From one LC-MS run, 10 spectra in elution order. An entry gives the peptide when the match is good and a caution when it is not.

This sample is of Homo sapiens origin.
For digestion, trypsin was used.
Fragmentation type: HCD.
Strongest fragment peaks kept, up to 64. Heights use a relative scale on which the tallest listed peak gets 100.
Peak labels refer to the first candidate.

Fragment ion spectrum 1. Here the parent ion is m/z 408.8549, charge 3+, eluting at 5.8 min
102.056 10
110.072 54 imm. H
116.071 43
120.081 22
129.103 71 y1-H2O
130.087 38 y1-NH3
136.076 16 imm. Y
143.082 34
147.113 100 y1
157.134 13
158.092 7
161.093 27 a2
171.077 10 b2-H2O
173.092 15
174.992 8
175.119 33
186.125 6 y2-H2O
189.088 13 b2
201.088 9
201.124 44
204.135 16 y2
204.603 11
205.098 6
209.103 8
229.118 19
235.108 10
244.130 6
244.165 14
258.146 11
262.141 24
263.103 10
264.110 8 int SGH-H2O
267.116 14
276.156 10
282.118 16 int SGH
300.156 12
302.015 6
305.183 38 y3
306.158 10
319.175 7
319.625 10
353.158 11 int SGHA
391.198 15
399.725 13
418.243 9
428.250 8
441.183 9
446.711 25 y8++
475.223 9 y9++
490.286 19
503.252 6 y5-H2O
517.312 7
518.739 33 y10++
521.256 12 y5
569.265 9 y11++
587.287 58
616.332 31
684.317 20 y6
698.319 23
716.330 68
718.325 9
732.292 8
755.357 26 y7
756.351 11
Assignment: STSGHAYTDTGK (99%)

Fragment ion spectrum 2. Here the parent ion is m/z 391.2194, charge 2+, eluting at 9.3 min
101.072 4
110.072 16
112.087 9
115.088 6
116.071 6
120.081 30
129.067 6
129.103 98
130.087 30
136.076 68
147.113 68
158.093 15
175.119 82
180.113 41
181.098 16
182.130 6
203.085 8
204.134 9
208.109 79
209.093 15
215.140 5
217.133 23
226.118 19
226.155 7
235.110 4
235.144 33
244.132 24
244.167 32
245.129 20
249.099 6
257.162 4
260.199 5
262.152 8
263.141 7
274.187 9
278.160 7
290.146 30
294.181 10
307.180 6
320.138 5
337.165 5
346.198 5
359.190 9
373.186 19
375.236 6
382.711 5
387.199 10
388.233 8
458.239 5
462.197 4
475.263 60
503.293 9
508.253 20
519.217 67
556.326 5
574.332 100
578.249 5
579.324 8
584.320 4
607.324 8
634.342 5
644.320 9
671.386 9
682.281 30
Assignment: no confident match

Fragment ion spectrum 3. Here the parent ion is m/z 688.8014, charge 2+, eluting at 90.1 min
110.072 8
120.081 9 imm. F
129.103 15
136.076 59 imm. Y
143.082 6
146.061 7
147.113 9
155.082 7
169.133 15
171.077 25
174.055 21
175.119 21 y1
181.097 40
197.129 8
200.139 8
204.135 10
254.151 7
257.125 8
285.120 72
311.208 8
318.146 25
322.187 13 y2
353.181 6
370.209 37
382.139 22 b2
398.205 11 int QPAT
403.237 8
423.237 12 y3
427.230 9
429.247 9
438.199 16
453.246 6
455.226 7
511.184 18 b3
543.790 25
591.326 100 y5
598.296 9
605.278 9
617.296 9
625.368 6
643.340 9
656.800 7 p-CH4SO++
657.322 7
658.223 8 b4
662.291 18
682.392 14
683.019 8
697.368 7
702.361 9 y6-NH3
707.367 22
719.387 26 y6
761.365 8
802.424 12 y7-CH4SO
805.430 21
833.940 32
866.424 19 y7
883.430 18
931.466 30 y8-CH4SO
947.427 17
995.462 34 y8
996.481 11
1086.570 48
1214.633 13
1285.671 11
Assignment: YW[Dioxidation]EM[Oxidation]QPATFR (90%)

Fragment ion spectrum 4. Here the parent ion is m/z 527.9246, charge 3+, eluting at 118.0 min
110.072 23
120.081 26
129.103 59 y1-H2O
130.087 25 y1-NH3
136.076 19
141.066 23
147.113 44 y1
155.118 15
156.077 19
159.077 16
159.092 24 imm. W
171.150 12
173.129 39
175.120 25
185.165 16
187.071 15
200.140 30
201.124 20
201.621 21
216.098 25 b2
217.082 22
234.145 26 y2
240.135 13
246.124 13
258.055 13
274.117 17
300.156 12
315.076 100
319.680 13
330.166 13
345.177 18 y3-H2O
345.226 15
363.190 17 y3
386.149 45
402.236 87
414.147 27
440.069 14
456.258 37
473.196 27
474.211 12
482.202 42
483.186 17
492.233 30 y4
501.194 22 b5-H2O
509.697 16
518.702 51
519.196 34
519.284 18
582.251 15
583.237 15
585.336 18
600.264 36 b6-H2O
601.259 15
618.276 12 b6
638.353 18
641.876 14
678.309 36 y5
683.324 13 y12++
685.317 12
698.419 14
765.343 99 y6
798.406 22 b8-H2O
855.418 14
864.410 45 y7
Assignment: NTDTSVVVSWEESK selected as M+1 (90%)

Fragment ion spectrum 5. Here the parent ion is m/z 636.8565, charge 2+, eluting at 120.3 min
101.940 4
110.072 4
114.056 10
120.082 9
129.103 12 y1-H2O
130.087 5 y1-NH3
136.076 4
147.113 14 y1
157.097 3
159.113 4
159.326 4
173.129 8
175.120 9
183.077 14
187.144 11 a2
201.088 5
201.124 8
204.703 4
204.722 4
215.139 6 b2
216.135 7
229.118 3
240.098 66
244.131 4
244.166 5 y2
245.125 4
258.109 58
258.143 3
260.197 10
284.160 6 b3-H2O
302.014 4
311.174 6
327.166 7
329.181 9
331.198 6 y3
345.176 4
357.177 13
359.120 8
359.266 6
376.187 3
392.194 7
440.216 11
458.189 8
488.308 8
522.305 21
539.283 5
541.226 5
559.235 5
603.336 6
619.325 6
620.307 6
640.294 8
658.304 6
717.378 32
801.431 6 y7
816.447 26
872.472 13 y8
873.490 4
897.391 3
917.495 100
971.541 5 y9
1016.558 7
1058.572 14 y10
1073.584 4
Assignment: LTSVAEEVLSPK (90%)

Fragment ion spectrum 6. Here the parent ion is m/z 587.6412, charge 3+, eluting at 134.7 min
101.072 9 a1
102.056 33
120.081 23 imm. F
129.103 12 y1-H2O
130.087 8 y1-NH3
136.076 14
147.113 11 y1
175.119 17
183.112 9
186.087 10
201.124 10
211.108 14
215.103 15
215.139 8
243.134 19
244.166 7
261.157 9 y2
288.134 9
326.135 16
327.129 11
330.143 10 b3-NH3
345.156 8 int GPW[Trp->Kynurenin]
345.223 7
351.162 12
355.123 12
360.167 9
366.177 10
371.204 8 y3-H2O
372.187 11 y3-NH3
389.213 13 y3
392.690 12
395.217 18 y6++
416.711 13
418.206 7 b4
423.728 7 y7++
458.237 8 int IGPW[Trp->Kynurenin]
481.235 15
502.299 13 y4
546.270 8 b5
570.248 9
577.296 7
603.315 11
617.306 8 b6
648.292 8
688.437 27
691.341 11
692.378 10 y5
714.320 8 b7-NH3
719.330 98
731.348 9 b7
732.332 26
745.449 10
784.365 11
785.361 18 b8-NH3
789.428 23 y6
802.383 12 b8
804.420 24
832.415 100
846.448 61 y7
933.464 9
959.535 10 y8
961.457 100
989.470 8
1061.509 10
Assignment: QFAAQANAIGPW[Trp->Kynurenin]IQNK (90%)

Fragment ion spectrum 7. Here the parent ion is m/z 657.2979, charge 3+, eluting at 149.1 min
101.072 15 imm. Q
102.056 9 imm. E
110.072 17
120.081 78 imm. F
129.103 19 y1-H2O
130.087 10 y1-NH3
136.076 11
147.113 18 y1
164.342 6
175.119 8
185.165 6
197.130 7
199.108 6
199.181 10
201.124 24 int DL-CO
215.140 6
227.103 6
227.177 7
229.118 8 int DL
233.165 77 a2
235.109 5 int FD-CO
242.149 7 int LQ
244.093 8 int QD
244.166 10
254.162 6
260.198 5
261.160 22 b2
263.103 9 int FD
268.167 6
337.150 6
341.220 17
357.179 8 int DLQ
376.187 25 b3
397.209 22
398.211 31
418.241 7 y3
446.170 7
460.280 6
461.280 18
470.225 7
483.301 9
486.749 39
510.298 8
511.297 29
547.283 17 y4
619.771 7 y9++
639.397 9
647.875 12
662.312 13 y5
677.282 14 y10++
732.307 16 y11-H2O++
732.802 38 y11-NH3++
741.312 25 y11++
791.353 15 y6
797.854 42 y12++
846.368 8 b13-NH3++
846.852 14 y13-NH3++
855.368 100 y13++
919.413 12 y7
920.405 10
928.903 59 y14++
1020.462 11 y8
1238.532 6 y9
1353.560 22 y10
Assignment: IFDLQDW[Dioxidation]TQEDERDK (90%)

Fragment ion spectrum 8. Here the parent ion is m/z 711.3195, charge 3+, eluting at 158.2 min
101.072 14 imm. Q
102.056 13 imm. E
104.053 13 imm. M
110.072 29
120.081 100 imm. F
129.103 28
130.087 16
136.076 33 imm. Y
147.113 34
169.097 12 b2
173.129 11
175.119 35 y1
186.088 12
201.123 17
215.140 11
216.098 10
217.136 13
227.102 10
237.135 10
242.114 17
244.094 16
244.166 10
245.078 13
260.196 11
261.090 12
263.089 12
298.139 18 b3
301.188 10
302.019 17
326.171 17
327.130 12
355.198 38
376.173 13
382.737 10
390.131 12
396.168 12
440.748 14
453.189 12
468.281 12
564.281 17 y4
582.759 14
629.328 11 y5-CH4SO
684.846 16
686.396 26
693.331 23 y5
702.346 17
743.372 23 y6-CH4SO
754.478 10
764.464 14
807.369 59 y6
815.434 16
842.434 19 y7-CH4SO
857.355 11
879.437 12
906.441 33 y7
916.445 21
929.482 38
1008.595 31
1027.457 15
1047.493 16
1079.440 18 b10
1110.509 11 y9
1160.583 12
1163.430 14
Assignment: APEAW[Trp->Kynurenin]DYGQGFVNEEM[Oxidation]IR (80%)

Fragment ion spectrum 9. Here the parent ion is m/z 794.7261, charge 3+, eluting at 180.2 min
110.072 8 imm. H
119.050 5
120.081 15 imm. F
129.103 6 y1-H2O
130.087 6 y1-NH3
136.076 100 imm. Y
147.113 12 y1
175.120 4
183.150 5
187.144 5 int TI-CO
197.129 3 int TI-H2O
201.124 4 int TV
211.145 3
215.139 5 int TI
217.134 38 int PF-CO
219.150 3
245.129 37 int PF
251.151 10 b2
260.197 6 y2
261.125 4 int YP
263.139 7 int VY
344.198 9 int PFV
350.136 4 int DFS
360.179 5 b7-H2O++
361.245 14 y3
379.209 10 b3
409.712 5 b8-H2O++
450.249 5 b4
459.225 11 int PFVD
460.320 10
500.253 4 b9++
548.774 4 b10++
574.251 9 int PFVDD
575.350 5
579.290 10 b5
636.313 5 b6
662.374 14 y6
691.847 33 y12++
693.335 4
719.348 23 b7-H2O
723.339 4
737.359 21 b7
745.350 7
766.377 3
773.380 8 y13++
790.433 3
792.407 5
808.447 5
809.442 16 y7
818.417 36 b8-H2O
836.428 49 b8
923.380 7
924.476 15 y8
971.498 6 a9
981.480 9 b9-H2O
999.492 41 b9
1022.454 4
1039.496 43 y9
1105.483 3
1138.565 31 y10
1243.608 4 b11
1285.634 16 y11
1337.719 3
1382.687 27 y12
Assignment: LHQAEGTVYPFVDDFSDVTIK selected as M+1 (99%)

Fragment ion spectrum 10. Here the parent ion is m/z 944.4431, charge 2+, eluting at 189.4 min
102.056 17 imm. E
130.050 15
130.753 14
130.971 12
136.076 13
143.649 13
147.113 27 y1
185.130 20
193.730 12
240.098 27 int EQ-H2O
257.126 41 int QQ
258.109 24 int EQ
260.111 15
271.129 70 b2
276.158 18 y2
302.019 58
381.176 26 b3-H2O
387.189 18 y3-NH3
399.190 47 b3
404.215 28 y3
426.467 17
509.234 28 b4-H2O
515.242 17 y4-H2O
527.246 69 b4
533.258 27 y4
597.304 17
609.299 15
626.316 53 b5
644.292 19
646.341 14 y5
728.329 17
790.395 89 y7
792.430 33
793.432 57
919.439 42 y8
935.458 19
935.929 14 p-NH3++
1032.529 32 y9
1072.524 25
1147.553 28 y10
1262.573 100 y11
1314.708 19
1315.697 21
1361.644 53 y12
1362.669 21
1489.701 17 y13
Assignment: [Formyl]-LEQQVDDLEGSLEQEK (80%)